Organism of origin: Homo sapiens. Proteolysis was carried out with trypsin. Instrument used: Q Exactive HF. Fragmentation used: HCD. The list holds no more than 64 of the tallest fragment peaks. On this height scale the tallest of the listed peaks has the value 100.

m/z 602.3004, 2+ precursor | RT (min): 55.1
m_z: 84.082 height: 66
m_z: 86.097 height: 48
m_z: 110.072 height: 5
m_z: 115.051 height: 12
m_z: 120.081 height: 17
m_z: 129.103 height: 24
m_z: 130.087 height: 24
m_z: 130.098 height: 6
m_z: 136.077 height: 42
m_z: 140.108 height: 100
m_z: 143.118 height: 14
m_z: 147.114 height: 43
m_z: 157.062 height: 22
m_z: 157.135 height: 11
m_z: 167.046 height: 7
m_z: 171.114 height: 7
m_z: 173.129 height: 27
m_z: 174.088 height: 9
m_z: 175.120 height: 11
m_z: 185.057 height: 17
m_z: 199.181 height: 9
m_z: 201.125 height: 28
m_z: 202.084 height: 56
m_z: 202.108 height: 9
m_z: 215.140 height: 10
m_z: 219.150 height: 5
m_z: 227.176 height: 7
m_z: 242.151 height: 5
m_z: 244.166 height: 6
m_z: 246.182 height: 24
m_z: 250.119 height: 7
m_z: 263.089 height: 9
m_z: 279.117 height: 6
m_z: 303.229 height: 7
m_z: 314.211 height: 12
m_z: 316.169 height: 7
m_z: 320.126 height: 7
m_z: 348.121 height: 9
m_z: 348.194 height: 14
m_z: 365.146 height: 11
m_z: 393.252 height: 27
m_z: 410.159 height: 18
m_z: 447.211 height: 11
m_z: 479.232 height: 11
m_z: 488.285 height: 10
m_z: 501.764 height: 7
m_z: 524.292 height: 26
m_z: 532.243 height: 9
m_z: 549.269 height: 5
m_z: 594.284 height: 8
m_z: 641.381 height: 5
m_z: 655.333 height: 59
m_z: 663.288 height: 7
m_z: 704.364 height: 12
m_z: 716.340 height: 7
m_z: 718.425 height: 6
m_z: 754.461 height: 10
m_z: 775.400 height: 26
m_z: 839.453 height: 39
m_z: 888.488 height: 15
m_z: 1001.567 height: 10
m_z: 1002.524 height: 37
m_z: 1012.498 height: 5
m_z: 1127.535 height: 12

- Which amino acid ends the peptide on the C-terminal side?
  Lysine, K.

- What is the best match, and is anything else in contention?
  SNYK[Propionyl]MMFVK (90%)

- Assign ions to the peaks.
  147.114 → y1
246.182 → y2
393.252 → y3
524.292 → y4
655.333 → y5
839.453 → y6
1002.524 → y7
501.764 → y7²⁺
202.084 → b2
365.146 → b3
549.269 → b4
129.103 → y1-H2O
130.087 → y1-NH3
185.057 → b2-NH3
348.121 → b3-NH3
532.243 → b4-NH3
663.288 → b5-NH3
174.088 → a2
263.089 → MM internal
279.117 → MF internal
316.169 → K[Propionyl]M internal
348.194 → YK[Propionyl] internal
410.159 → MMF internal
447.211 → K[Propionyl]MM internal
479.232 → YK[Propionyl]M internal
594.284 → K[Propionyl]MMF internal
84.082 → K-NH3 immonium
120.081 → F immonium
136.077 → Y immonium

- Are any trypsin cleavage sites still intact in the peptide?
  No missed cleavages.

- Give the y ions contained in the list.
  y1, y2, y3, y4, y5, y6 and y7.